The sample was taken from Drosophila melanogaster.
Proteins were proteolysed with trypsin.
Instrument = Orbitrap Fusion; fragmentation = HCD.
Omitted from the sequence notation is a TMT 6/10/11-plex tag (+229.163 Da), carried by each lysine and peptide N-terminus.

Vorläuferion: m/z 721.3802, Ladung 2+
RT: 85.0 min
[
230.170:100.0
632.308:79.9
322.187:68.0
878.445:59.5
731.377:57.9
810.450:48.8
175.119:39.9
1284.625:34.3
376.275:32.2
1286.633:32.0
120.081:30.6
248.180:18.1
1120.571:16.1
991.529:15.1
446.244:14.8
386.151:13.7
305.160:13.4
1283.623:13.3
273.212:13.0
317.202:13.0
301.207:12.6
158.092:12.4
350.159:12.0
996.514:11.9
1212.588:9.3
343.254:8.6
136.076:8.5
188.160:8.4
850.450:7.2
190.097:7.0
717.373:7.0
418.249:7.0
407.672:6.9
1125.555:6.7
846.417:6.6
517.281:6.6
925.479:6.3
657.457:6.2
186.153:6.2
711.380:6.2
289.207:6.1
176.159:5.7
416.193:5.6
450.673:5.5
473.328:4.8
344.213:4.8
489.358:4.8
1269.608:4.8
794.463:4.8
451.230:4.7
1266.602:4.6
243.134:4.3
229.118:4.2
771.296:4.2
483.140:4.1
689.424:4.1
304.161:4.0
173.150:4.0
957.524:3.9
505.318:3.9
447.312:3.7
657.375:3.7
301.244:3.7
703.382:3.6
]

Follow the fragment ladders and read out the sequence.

The precursor's neutral mass is 1440.746 Da, given m/z 721.3802 and charge 2+.

y ions, from the C-terminus, starting at water plus a proton (19.018):
y1 175.119: +156.101 = R
y2 322.187: +147.068 = F
y3 451.230: +129.043 = E
y5 711.380: +260.150 = possibly F + L/I
y6 810.450: +99.070 = V
y7 925.479: +115.029 = D
y8 996.514: +71.035 = A
y9 1125.555: +129.041 = E
The last y ion falls 316.20 short of MH+, which corresponds to S with the terminal +229.16

Take a proton (1.007) as the start and read the b series from the N-terminus:
b1 317.202: +316.195 = S with the terminal +229.16
b2 446.244: +129.042 = E
b3 517.281: +71.037 = A
b4 632.308: +115.027 = D
b5 731.377: +99.069 = V
b6 878.445: +147.068 = F
b7 991.529: +113.084 = L/I
b8 1120.571: +129.042 = E
Gap between the last b ion and the whole peptide (MH+, less water): 303.17 = possibly F + R

Peptide matched to the spectrum: SEADVFIEFR, computed mass 1440.745 Da. These steps cannot tell L from I.

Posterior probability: 99%
What each peak is:
ion	m/z
imm F	120.081
y1-NH3+	158.092
y1+	175.119
cleaved tag	230.170
int IE	243.134
a1+	289.207
y2-NH3+	305.160
b1+	317.202
y2+	322.187
a2+	418.249
b2+	446.244
y3+	451.230
b3+	517.281
b4+	632.308
a5+	703.382
y5+	711.380
b5+	731.377
y6+	810.450
a6+	850.450
b6+	878.445
y7+	925.479
b7+	991.529
y8+	996.514
b8+	1120.571
y9+	1125.555